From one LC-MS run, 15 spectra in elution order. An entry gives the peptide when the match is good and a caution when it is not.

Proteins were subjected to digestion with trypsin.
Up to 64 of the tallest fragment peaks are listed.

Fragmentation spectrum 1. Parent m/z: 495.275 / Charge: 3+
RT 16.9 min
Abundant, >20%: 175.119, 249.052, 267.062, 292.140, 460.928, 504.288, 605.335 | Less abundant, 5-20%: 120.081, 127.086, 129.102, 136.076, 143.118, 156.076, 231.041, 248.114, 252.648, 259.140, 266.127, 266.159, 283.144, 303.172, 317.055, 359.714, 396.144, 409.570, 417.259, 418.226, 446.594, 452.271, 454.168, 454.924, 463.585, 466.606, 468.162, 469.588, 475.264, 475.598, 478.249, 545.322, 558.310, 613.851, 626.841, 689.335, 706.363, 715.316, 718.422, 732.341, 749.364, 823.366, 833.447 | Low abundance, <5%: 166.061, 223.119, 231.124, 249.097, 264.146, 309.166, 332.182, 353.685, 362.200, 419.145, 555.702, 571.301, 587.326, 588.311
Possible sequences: no confident match

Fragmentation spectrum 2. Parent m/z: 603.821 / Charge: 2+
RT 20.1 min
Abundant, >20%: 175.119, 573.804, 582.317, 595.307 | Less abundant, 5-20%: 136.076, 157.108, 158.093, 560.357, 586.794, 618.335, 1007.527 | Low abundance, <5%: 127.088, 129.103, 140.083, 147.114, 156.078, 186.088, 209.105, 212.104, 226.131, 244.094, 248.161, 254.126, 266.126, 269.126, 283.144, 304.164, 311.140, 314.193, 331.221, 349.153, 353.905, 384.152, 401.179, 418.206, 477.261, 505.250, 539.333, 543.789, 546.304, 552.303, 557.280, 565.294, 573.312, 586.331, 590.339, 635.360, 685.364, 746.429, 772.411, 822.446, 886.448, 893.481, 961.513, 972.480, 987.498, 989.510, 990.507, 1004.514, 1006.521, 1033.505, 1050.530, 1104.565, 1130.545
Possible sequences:
  RNAYLK[Carbamyl]NER 0.90
Fragment ions: 595.307 precursor-NH3²⁺, 175.119 y1, 136.076 Y immonium, 158.093 y1-NH3, 157.108 y1-H2O, 618.335 b5, 1033.505 y8-NH3, 505.250 b4, 590.339 a5, 349.153 int NAY, 772.411 b6-NH3, 254.126 b2-NH3, 1050.530 y8, 401.179 y3-NH3, 304.164 y2, 418.206 y3, 685.364 y5-NH3, 314.193 a3, 886.448 b7-NH3

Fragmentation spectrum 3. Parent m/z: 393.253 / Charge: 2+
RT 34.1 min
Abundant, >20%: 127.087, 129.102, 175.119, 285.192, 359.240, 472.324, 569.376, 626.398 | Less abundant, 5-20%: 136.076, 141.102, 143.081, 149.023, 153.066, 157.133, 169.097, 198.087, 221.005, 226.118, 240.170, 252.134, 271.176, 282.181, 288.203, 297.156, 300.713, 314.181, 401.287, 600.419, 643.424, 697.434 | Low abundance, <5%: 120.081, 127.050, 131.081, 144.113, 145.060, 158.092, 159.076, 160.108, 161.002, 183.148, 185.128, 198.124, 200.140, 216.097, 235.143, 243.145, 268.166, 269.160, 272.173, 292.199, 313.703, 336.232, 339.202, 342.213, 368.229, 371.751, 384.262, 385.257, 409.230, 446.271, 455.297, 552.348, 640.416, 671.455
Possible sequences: no peptide assigned

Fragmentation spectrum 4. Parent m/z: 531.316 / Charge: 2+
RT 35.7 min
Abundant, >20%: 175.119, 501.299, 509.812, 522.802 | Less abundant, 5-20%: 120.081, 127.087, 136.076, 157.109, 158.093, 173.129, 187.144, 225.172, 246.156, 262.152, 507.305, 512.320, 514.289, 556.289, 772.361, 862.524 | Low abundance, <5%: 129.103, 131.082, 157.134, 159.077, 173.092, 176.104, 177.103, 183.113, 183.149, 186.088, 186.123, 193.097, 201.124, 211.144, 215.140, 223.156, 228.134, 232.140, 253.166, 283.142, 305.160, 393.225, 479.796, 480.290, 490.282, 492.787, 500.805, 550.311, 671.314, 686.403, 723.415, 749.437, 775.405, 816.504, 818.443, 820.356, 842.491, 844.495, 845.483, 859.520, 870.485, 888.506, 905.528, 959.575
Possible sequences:
  RLIEK[Carbamyl]GFR 0.40
Fragment ions: 522.802 precursor-NH3²⁺, 175.119 y1, 120.081 F immonium, 158.093 y1-NH3, 512.320 b4, 157.109 y1-H2O, 723.415 b6-NH3, 888.506 y7-NH3, 775.405 y6-NH3, 253.166 b2-NH3, 550.311 y4, 870.485 b7-NH3, 305.160 y2-NH3, 905.528 y7

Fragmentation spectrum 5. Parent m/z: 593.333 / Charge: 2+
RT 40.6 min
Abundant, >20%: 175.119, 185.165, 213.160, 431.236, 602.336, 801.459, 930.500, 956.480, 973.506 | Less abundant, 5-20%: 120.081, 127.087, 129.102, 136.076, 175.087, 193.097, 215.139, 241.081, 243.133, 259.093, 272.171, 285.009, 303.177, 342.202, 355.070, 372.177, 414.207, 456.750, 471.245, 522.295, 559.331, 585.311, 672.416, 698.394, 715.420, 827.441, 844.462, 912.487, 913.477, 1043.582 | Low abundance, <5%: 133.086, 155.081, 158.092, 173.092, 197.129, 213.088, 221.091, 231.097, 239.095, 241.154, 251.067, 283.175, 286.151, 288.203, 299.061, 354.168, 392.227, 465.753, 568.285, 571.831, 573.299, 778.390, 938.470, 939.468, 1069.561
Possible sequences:
  VLEEIK[Carbamyl]QQR 0.90
Fragment ions: 185.165 a2, 213.160 b2, 175.119 y1, 956.480 y7-NH3, 431.236 y3, 973.506 y7, 602.336 y4, 844.462 y6, 715.420 y5, 303.177 y2, 243.133 int LE, 827.441 y6-NH3, 585.311 y4-NH3, 215.139 int LE-CO, 259.093 int EE, 372.177 int LEE, 698.394 y5-NH3, 342.202 b3, 471.245 b4, 414.207 y3-NH3, 241.081 int EE-H2O, 286.151 y2-NH3, 158.092 y1-NH3, 231.097 int EE-CO, 354.168 int LEE-H2O, 1069.561 y8-NH3

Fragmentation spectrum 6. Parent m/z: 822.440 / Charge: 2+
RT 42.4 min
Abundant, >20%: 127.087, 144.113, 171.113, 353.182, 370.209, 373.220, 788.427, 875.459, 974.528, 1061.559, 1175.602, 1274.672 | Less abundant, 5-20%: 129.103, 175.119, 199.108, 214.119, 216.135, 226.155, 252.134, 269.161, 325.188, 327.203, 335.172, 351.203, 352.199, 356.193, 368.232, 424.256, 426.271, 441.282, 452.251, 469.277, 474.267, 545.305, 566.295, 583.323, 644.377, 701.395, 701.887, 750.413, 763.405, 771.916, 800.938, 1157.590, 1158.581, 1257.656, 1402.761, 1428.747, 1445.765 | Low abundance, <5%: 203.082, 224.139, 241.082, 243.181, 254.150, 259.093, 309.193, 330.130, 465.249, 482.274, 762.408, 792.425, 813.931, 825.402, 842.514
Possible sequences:
  TPK[Carbamyl]VNSVSSGVATPTR 0.85
  [Carbamyl]-TPKVNSVSSGVATPTR 0.05
These differ only in where the modification sits.
Fragment ions under the best match: 1175.602 y12, 875.459 y9, 1274.672 y13, 370.209 b3, 1061.559 y11, 353.182 b3-NH3, 373.220 y3, 974.528 y10, 171.113 a2, 788.427 y8, 269.161 int PK[Carbamyl], 199.108 b2, 545.305 y5, 469.277 b4, 175.119 y1, 701.395 y7, 474.267 y4, 356.193 y3-NH3, 1158.581 y12-NH3, 214.119 int VN, 368.232 int PK[Carbamyl]V, 452.251 b4-NH3, 352.199 b3-H2O, 1157.590 y12-H2O, 1445.765 y14, 763.405 y15-NH3²⁺, 441.282 a4, 771.916 y15²⁺, 1428.747 y14-NH3, 566.295 b5-NH3, 1257.656 y13-NH3, 583.323 b5, 644.377 y6, 813.931 precursor-NH3²⁺, 482.274 int PK[Carbamyl]VN

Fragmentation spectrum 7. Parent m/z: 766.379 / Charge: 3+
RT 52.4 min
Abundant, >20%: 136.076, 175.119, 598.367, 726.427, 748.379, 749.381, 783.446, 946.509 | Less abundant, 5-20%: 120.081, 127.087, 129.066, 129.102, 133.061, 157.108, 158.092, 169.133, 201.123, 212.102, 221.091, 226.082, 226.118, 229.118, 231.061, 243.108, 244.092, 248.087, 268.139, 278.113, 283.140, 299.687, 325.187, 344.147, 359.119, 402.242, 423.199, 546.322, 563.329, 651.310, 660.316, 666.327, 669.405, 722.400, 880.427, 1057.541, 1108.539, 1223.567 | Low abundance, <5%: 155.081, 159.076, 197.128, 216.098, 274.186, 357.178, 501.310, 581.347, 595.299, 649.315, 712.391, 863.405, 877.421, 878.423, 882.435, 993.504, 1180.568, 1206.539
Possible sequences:
  GASAK[Carbamyl]HAVDLDDQYGGAPVQVR 0.90
Fragment ions: 783.446 y8, 598.367 y5, 136.076 Y immonium, 946.509 y9, 175.119 y1, 726.427 y7, 748.379 b8-NH3, 229.118 int DL, 880.427 b9, 201.123 int DL-CO, 299.687 y5²⁺, 325.187 int PVQ, 244.092 int DQ, 283.140 int GGAP, 221.091 int YG, 344.147 int DLD, 231.061 int DD, 129.066 b2, 669.405 y6, 157.108 y1-H2O, 1057.541 y10-NH3, 1223.567 b12, 359.119 int DDQ, 666.327 b7, 169.133 int PV-CO, 278.113 int YGG, 402.242 y3, 226.118 int GAP, 423.199 int HAVD, 158.092 y1-NH3, 1108.539 b11, 993.504 b10, 197.128 int PV, 216.098 b3, 274.186 y2, 1206.539 b12-NH3, 501.310 y4, 581.347 y5-NH3, 595.299 b6, 863.405 b9-NH3, 159.076 int AS

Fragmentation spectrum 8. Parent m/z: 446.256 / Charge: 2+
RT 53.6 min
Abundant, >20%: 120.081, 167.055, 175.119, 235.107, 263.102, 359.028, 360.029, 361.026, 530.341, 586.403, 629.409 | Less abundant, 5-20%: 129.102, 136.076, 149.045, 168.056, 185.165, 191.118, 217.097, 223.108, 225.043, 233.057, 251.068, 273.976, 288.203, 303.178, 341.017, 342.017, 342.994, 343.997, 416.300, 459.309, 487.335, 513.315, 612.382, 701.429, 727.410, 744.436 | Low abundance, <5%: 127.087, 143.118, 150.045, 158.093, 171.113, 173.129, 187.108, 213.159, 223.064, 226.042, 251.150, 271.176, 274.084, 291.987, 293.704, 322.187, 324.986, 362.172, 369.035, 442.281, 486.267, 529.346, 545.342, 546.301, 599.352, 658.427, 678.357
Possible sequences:
  FDVAK[Carbamyl]LR 0.90
Fragment ions: 120.081 F immonium, 263.102 b2, 175.119 y1, 530.341 y4, 235.107 a2, 629.409 y5, 513.315 y4-NH3, 744.436 y6, 612.382 y5-NH3, 727.410 y6-NH3, 288.203 y2, 459.309 y3, 271.176 y2-NH3, 158.093 y1-NH3, 442.281 y3-NH3, 362.172 b3

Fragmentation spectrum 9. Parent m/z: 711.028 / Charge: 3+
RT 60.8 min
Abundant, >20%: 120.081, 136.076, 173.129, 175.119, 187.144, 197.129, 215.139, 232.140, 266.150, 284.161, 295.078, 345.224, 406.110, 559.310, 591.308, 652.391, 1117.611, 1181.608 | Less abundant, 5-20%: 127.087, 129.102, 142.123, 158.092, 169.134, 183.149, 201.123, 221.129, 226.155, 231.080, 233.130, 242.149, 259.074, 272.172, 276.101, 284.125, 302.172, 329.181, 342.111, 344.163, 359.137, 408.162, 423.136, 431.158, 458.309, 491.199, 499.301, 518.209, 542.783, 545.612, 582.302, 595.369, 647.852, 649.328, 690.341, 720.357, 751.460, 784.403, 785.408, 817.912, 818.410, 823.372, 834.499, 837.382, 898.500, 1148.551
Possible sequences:
  ITSIQM[Dioxidation]MIPGEM[Oxidation]VGHLIGR 0.45
  ITSIQMM[Dioxidation]IPGEM[Oxidation]VGHLIGR 0.40
These differ only in where the modification sits.
Fragment ions under the best match: 591.308 y11²⁺, 1117.611 y11-CH4SO, 1181.608 y11, 284.161 b3-H2O, 559.310 y11-CH4SO²⁺, 652.391 y6, 173.129 int SI-CO, 232.140 y2, 187.144 a2, 175.119 y1, 345.224 y3, 197.129 b2-H2O, 295.078 int M[Dioxidation]M, 215.139 b2, 751.460 y7, 458.309 y4, 284.125 int PGE, 595.369 y5, 431.158 int PGEM[Oxidation], 201.123 int SI, 647.852 y12²⁺, 408.162 int M[Dioxidation]MI, 582.302 y11-H2O²⁺, 242.149 int IQ, 423.136 int QM[Dioxidation]M, 834.499 y8-CH4SO, 542.783 y10²⁺, 302.172 b3, 837.382 b7, 329.181 int SIQ, 898.500 y8, 158.092 y1-NH3

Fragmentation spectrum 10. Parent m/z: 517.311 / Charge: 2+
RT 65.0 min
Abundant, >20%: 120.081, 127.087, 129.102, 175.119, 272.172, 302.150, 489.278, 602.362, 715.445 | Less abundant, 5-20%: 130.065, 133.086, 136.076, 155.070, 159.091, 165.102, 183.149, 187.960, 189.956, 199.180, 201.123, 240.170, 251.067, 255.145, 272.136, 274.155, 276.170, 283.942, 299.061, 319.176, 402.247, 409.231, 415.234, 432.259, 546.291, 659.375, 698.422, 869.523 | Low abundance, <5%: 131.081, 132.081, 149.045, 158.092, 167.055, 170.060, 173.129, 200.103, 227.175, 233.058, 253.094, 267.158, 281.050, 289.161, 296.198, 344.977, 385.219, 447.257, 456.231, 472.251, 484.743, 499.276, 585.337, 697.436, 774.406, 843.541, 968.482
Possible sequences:
  FK[Carbamyl]LLSLNR 0.80
  [Carbamyl]-FKLLSLNR 0.10
These differ only in where the modification sits.
Fragment ions under the best match: 120.081 F immonium, 715.445 y6, 602.362 y5, 489.278 y4, 302.150 b2-NH3, 175.119 y1, 319.176 b2, 869.523 y7-NH3, 272.136 y2-NH3, 199.180 int LL-CO, 402.247 y3, 201.123 int LS, 415.234 b3-NH3, 698.422 y6-NH3, 432.259 b3, 158.092 y1-NH3, 173.129 int LS-CO, 289.161 y2, 227.175 int LL, 472.251 y4-NH3, 385.219 y3-NH3, 585.337 y5-NH3, 697.436 y6-H2O

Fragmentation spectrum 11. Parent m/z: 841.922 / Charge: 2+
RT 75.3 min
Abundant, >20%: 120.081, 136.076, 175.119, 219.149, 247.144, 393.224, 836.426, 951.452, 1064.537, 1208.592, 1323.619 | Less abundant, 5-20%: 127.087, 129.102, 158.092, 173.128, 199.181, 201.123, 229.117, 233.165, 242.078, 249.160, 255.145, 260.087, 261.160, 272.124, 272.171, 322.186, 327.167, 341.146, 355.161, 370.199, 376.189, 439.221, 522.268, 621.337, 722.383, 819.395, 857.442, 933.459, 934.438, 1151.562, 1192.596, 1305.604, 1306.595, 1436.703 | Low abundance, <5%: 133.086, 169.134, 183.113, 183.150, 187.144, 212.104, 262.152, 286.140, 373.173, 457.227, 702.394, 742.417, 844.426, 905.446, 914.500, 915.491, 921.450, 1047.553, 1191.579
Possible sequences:
  VFIDGSLN[Deamidated]NTVEAFR 0.98
Fragment ions: 219.149 a2, 247.144 b2, 120.081 F immonium, 951.452 y8, 836.426 y7, 1323.619 y12, 1208.592 y11, 175.119 y1, 1064.537 y9, 393.224 y3, 233.165 int FI-CO, 522.268 y4, 1436.703 y13, 722.383 y6, 201.123 int SL, 229.117 int ID, 1151.562 y10, 376.189 int FID, 260.087 int DGS, 322.186 y2, 1306.595 y12-NH3, 621.337 y5, 261.160 int FI, 819.395 y7-NH3, 1305.604 y12-H2O, 242.078 int DGS-H2O, 158.092 y1-NH3, 173.128 int SL-CO, 373.173 int IDGS, 183.113 int SL-H2O, 286.140 int IDG

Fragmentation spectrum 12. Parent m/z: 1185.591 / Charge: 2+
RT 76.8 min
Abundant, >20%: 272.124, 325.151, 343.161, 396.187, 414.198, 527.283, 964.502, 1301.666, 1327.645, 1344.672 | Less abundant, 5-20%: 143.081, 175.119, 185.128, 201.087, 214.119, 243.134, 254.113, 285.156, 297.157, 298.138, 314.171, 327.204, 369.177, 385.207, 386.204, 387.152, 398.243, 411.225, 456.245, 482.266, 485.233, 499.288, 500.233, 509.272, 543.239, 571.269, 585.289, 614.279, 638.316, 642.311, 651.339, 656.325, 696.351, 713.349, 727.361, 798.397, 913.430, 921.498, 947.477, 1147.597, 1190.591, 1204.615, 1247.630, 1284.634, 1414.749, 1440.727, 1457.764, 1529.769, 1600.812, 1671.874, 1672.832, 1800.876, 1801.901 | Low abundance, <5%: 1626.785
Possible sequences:
  EAAAAIEAADLPGPEPK[+43.0058]CFTGIR 0.35
Fragment ions: 1344.672 y12, 414.198 b5, 1327.645 y12-NH3, 527.283 b6, 396.187 b5-H2O, 343.161 b4, 325.151 b4-H2O, 964.502 y8, 272.124 b3, 656.325 b7, 285.156 int AAAA, 175.119 y1, 727.361 b8, 314.171 int AIE, 214.119 int AAA, 386.204 a5, 385.207 int AAIE, 913.430 b10, 254.113 b3-H2O, 509.272 b6-H2O, 243.134 int IE, 201.087 b2, 499.288 a6, 1440.727 y13-NH3, 638.316 b7-H2O, 1457.764 y13, 327.204 int AAAI, 947.477 y8-NH3, 696.351 y6, 1247.630 y11, 798.397 b9, 143.081 int AA, 1190.591 y10, 387.152 int EAAD, 185.128 int AI, 1626.785 y15-NH3

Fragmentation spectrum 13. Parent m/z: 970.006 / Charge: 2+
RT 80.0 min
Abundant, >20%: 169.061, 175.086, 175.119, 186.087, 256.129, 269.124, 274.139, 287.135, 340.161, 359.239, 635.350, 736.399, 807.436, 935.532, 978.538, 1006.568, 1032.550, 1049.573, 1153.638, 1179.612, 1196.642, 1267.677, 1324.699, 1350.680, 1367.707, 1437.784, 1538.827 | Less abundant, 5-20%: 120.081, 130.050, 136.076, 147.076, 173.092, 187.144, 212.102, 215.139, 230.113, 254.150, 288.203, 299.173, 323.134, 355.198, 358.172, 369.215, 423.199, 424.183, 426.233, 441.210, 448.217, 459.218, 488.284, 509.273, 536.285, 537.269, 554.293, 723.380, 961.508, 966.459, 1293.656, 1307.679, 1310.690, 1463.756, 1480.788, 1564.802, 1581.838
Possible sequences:
  GQTATLGNFAK[Carbamyl]ATFEAIR 0.90
Fragment ions: 807.436 y7, 186.087 b2, 1350.680 y12-NH3, 1367.707 y12, 175.119 y1, 269.124 b3-H2O, 287.135 b3, 736.399 y6, 359.239 y3, 1049.573 y9, 256.129 int TAT-H2O, 340.161 b4-H2O, 274.139 int TAT, 635.350 y5, 1032.550 y9-NH3, 978.538 y8, 1179.612 y10-NH3, 169.061 b2-NH3, 1196.642 y10, 441.210 b5-H2O, 488.284 y4, 173.092 int TA, 1480.788 y13, 1463.756 y13-NH3, 1581.838 y14, 1293.656 y11-NH3, 212.102 int QT-H2O, 288.203 y2, 1310.690 y11, 1564.802 y14-NH3, 554.293 b6-H2O, 215.139 int TL, 459.218 b5, 187.144 int TL-CO, 230.113 int QT, 120.081 F immonium, 358.172 b4

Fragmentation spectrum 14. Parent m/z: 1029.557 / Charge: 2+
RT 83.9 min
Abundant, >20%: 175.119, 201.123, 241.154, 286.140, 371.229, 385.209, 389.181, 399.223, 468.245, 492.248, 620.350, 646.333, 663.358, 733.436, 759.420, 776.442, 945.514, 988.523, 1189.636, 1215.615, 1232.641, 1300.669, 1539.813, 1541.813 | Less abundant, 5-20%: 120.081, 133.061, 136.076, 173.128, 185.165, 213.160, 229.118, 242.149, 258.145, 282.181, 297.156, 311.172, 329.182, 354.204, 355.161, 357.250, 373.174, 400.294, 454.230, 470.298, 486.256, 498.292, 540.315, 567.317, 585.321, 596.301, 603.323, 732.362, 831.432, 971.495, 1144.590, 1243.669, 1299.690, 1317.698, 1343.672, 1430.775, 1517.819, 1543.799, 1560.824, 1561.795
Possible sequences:
  IGDIVSLQPFPDIPYGK[Carbamyl]R 0.85
Fragment ions: 286.140 b3, 1232.641 y10, 776.442 y6, 663.358 y5, 385.209 int GDIV, 1215.615 y10-NH3, 371.229 a4, 175.119 y1, 988.523 y8, 399.223 b4, 646.333 y5-NH3, 759.420 y6-NH3, 136.076 Y immonium, 567.317 b6-H2O, 329.182 int SLQ, 1343.672 y11-NH3, 120.081 F immonium, 1560.824 y13, 1543.799 y13-NH3, 311.172 int SLQ-H2O, 585.321 b6, 470.298 a5, 971.495 y8-NH3, 498.292 b5, 258.145 a3

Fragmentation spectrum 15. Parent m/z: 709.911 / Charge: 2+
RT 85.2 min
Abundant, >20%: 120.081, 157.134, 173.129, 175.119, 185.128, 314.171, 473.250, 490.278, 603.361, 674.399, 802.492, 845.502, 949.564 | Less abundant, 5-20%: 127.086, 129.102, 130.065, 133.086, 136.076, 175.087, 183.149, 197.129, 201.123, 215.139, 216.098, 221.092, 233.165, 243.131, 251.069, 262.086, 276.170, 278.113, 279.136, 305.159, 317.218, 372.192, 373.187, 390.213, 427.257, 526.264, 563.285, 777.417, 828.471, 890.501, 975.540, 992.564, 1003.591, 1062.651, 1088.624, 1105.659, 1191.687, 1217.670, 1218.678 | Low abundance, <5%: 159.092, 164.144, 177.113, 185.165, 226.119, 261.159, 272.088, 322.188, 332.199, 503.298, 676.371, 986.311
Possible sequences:
  AIELFK[Carbamyl]AIPAFR 0.90
Fragment ions: 490.278 y4, 157.134 a2, 674.399 y6, 185.128 b2, 314.171 b3, 120.081 F immonium, 175.119 y1, 603.361 y5, 473.250 y4-NH3, 845.502 y7, 975.540 y8-NH3, 828.471 y7-NH3, 992.564 y8, 427.257 b4, 233.165 int LF-CO, 305.159 y2-NH3, 390.213 int FK[Carbamyl]A, 1105.659 y9, 1088.624 y9-NH3, 1217.670 y10-NH3, 503.298 int LFK[Carbamyl]A, 261.159 int LF, 322.188 y2